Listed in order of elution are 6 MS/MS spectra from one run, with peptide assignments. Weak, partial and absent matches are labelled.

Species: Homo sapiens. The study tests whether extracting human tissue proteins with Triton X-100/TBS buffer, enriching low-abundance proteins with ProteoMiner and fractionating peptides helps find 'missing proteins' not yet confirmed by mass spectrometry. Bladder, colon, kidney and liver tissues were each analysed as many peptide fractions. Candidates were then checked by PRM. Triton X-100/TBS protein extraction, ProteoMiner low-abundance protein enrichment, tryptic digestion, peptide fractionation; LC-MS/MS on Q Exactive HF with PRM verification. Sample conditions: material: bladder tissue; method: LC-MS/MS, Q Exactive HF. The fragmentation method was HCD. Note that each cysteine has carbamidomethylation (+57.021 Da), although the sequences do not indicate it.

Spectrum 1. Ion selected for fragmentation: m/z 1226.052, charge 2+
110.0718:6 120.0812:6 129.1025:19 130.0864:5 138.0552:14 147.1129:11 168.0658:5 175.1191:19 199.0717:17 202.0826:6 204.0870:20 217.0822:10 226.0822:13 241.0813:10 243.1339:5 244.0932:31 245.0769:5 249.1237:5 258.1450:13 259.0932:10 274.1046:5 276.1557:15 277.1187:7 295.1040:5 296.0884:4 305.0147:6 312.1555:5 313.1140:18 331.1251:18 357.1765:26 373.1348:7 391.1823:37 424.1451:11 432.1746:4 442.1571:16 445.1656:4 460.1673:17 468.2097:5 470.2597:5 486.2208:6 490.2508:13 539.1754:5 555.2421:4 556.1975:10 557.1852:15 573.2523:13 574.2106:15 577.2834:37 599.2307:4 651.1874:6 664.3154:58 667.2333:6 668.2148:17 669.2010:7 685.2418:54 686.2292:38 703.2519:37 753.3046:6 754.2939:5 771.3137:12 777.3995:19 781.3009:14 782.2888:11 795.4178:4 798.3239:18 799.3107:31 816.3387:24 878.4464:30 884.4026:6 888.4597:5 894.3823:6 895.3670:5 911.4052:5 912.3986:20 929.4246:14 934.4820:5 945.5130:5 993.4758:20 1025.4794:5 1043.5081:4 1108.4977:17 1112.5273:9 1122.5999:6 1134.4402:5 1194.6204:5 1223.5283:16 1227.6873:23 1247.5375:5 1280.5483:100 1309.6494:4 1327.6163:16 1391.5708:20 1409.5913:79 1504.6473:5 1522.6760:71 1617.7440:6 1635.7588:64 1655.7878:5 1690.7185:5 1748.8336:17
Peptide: Q[Deamidated]NSENEILLEGDDDTLSSVDEK, probability 0.65; alternatively QN[Deamidated]SENEILLEGDDDTLSSVDEK, probability 0.30
Positional isomers that this scan does not fully resolve.
Labelled peaks for the first candidate: 147.1129 is y1; 276.1557 is y2; 391.1823 is y3; 490.2508 is y4; 577.2834 is y5; 664.3154 is y6; 777.3995 is y7; 878.4464 is y8; 993.4758 is y9; 1108.4977 is y10; 1223.5283 is y11; 1280.5483 is y12; 1409.5913 is y13; 1522.6760 is y14; 1635.7588 is y15; 1748.8336 is y16; 244.0932 is b2; 331.1251 is b3; 460.1673 is b4; 574.2106 is b5; 703.2519 is b6; 816.3387 is b7; 929.4246 is b8; 129.1025 is y1-H2O; 130.0864 is y1-NH3; 258.1450 is y2-H2O; 1391.5708 is y13-H2O; 1617.7440 is y15-H2O; 226.0822 is b2-H2O; 313.1140 is b3-H2O; 442.1571 is b4-H2O; 556.1975 is b5-H2O; 557.1852 is b5-NH3; 685.2418 is b6-H2O; 686.2292 is b6-NH3; 798.3239 is b7-H2O; 799.3107 is b7-NH3; 911.4052 is b8-H2O; 912.3986 is b8-NH3; 1025.4794 is b9-NH3; 432.1746 is a4; 199.0717 is int SE-H2O; 202.0826 is int NS; 217.0822 is int SE; 243.1339 is int EI; 245.0769 is int DE; 357.1765 is int NEI; 373.1348 is int ENE; 445.1656 is int NSEN; 470.2597 is int NEIL; 486.2208 is int ENEI

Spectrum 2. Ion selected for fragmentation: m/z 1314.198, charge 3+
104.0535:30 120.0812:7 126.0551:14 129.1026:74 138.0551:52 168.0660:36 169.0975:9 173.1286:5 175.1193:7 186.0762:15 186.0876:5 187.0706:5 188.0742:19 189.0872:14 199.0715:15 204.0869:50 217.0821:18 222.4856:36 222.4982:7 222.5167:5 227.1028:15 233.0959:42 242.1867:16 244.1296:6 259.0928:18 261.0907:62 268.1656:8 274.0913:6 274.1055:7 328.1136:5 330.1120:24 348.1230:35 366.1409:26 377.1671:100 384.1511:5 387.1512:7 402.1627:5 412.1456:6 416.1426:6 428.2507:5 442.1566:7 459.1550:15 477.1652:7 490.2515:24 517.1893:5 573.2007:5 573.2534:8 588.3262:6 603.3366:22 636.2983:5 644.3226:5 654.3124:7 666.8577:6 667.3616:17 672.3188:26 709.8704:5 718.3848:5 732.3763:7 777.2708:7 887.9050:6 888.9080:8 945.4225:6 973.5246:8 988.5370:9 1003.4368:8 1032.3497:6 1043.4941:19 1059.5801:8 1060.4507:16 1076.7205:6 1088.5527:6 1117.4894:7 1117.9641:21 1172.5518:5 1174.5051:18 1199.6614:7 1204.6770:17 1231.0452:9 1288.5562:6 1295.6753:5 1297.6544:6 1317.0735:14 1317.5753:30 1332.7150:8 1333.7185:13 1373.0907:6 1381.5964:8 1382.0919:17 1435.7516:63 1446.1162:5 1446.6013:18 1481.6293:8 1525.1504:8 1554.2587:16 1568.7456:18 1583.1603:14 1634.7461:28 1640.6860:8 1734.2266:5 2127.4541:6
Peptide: MESEGGADDSAEEGDLLDDDDNEDRGDDQLELIKDD, probability 0.99
Monoisotopic mass: 3939.5720 Da; Order taken from the database: M1-E2, G5-D8, N22-D27, Q29-L30, K34-D36
Labelled peaks: 377.1671 is y3; 189.0872 is y3 2+; 490.2515 is y4; 603.3366 is y5; 732.3763 is y6; 973.5246 is y8; 1088.5527 is y9; 887.9050 is y15 2+; 945.4225 is y16 2+; 1060.4507 is y18 2+; 1117.9641 is y19 2+; 1174.5051 is y20 2+; 1231.0452 is y21 2+; 1288.5562 is y22 2+; 1317.0735 is y23 2+; 1381.5964 is y24 2+; 1446.1162 is y25 2+; 1481.6293 is y26 2+; 1525.1504 is y27 2+; 261.0907 is b2; 348.1230 is b3; 477.1652 is b4; 777.2708 is b8; 1373.0907 is y24-NH3 2+; 330.1120 is b3-H2O; 459.1550 is b4-H2O; 573.2007 is b6-H2O; 1032.3497 is b11-H2O; 233.0959 is a2; 186.0876 is int GGA; 274.1055 is int SEG; 387.1512 is int AEEG; 416.1426 is int GDDQ; 104.0535 is immonium M; 1317.5753 is y23 2+ isotope; 1382.0919 is y24 2+ isotope

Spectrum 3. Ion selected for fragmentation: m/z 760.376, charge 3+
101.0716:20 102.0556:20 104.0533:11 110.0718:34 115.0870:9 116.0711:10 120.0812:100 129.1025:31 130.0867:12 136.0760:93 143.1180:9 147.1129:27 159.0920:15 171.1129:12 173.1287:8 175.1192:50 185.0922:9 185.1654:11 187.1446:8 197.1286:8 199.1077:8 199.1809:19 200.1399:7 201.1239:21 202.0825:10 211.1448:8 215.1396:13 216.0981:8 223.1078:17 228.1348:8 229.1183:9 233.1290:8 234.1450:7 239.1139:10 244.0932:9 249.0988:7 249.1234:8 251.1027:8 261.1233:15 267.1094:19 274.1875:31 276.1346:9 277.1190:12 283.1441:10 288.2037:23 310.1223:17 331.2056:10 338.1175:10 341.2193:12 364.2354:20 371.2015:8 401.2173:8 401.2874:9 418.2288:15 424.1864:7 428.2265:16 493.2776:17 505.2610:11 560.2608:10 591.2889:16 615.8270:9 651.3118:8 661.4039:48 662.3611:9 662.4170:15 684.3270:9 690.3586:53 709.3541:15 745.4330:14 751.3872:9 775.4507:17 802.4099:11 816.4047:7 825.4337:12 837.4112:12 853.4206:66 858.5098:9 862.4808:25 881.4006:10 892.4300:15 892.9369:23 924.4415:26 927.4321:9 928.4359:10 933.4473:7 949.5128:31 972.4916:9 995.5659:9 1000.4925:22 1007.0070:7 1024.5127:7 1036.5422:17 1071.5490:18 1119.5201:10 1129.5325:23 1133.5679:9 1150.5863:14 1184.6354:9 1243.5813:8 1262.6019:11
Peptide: RVGDYVYFENSSSNPYLIR, probability 0.99
Monoisotopic mass: 2278.1018 Da; Order taken from the database: R1-D4, P15-Y16
Labelled peaks: 175.1192 is y1; 288.2037 is y2; 401.2874 is y3; 661.4039 is y5; 331.2056 is y5 2+; 775.4507 is y6; 862.4808 is y7; 949.5128 is y8; 1036.5422 is y9; 1150.5863 is y10; 428.2265 is b4; 591.2889 is b5; 690.3586 is b6; 853.4206 is b7; 1000.4925 is b8; 1129.5325 is b9; 1243.5813 is b10; 1133.5679 is y10-NH3; 1262.6019 is y11-NH3; 662.3611 is a6; 972.4916 is a8; 202.0825 is int NS; 216.0981 is int EN-CO; 233.1290 is int PY-CO; 244.0932 is int EN; 249.1234 is int FE-CO; 261.1233 is int PY; 277.1190 is int FE; 102.0556 is immonium E; 120.0812 is immonium F; 136.0760 is immonium Y

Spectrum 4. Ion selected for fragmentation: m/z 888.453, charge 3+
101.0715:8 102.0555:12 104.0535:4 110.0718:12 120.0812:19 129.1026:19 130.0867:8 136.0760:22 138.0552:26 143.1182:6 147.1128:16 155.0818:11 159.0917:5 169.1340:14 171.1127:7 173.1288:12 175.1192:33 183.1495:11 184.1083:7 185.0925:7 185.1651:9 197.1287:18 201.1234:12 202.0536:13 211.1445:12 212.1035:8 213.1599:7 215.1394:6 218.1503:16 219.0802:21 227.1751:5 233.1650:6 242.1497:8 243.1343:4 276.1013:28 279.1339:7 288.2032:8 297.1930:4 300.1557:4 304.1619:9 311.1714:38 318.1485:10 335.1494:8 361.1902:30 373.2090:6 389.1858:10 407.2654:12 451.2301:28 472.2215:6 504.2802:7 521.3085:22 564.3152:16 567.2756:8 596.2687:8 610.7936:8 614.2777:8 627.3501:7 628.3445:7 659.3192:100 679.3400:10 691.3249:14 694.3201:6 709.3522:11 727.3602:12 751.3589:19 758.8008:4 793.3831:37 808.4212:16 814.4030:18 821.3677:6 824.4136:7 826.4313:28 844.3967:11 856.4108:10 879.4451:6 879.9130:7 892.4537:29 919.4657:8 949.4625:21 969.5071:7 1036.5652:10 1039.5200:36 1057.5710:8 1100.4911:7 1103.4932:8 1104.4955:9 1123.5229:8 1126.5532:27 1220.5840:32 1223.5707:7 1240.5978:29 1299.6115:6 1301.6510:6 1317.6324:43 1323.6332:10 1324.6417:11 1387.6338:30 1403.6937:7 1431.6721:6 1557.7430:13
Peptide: N[Deamidated]SGGPSLLVPLPVNPPSSPTPSFSDAK, probability 0.90
Monoisotopic mass: 2662.3490 Da; Order taken from the database: N1-L7, P10-L11, P12-V13, P19-T20, P21-S22, F23-D25
Labelled peaks: 147.1128 is y1; 218.1503 is y2; 567.2756 is y5; 751.3589 is y7; 949.4625 is y9; 1123.5229 is y11; 1220.5840 is y12; 610.7936 is y12 2+; 1317.6324 is y13; 659.3192 is y13 2+; 1431.6721 is y14; 814.4030 is y16 2+; 919.4657 is y18 2+; 614.2777 is b7; 727.3602 is b8; 826.4313 is b9; 1036.5652 is b11; 129.1026 is y1-H2O; 130.0867 is y1-NH3; 201.1234 is y2-NH3; 1299.6115 is y13-H2O; 596.2687 is b7-H2O; 709.3522 is b8-H2O; 808.4212 is b9-H2O; 212.1035 is int GGP; 311.1714 is int PVN; 407.2654 is int VPLP; 521.3085 is int PLPVN; 120.0812 is immonium F

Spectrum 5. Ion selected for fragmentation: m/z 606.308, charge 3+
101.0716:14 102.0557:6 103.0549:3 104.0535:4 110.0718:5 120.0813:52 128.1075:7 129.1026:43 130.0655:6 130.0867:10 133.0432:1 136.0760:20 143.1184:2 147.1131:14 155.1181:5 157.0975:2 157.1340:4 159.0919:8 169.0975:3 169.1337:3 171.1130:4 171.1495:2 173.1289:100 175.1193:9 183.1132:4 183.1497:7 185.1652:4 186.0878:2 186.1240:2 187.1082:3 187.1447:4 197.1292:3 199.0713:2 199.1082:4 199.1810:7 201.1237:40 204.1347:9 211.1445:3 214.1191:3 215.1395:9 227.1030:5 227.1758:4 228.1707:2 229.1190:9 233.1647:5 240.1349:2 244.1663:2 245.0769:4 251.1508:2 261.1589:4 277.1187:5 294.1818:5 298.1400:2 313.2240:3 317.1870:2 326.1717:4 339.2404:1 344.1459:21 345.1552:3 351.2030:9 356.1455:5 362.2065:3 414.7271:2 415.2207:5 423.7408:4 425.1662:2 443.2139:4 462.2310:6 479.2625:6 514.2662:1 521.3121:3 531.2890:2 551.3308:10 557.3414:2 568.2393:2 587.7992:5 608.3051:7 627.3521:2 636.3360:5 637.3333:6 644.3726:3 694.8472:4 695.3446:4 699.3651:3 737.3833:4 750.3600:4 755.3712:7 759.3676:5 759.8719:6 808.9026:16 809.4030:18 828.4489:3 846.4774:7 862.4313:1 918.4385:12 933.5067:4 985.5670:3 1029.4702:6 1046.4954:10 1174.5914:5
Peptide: TVVEDVKQYFEQFGK, probability 0.99
Monoisotopic mass: 1815.9043 Da; Order taken from the database: T1-V2
Labelled peaks: 147.1131 is y1; 204.1347 is y2; 351.2030 is y3; 479.2625 is y4; 240.1349 is y4 2+; 608.3051 is y5; 755.3712 is y6; 918.4385 is y7; 1046.4954 is y8; 1174.5914 is y9; 587.7992 is y9 2+; 637.3333 is y10 2+; 694.8472 is y11 2+; 759.3676 is y12 2+; 808.9026 is y13 2+; 201.1237 is b2; 129.1026 is y1-H2O; 130.0867 is y1-NH3; 186.1240 is y2-H2O; 187.1082 is y2-NH3; 462.2310 is y4-NH3; 1029.4702 is y8-NH3; 750.3600 is y12-H2O 2+; 183.1132 is b2-H2O; 173.1289 is a2; 228.1707 is int VK; 229.1190 is int VE; 245.0769 is int ED; 277.1187 is int FE; 344.1459 is int VED; 443.2139 is int VVED; 568.2393 is int QYFE; 101.0716 is immonium Q; 102.0557 is immonium E; 120.0813 is immonium F; 136.0760 is immonium Y; 695.3446 is y11 2+ isotope; 759.8719 is y12 2+ isotope; 809.4030 is y13 2+ isotope

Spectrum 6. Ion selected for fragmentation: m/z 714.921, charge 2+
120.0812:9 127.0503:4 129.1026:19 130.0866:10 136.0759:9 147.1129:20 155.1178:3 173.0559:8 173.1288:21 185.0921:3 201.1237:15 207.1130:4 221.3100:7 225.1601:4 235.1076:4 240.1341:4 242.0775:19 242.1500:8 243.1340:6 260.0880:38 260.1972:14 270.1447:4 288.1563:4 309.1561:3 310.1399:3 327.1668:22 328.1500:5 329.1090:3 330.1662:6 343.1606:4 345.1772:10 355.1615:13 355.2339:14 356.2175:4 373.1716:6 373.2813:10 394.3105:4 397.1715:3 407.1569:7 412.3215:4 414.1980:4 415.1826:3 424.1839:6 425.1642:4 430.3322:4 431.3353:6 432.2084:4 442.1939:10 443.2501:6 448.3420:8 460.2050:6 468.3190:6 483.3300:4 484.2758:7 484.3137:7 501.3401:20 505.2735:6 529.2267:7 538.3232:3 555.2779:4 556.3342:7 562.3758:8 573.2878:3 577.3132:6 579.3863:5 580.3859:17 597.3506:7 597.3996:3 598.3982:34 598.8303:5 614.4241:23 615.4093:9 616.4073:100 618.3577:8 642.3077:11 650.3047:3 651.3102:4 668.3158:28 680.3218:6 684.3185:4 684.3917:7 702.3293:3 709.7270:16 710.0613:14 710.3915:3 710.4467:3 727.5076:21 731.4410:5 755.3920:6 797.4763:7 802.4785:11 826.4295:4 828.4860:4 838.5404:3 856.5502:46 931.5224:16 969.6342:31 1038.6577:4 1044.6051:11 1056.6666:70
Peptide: GDSLSLEILQIIK, probability 0.99
Monoisotopic mass: 1427.8235 Da; Order taken from the database: G1-D2
Labelled peaks: 147.1129 is y1; 260.1972 is y2; 373.2813 is y3; 501.3401 is y4; 614.4241 is y5; 727.5076 is y6; 856.5502 is y7; 969.6342 is y8; 1056.6666 is y9; 173.0559 is b2; 260.0880 is b3; 373.1716 is b4; 460.2050 is b5; 573.2878 is b6; 702.3293 is b7; 129.1026 is y1-H2O; 130.0866 is y1-NH3; 483.3300 is y4-H2O; 484.3137 is y4-NH3; 597.3996 is y5-NH3; 838.5404 is y7-H2O; 1038.6577 is y9-H2O; 242.0775 is b3-H2O; 355.1615 is b4-H2O; 442.1939 is b5-H2O; 555.2779 is b6-H2O; 684.3185 is b7-H2O; 345.1772 is a4; 432.2084 is a5; 270.1447 is int SLS-H2O; 288.1563 is int SLS; 330.1662 is int SLE; 355.2339 is int ILQ; 356.2175 is int LEI; 443.2501 is int LSLE; 468.3190 is int ILQI; 484.2758 is int EILQ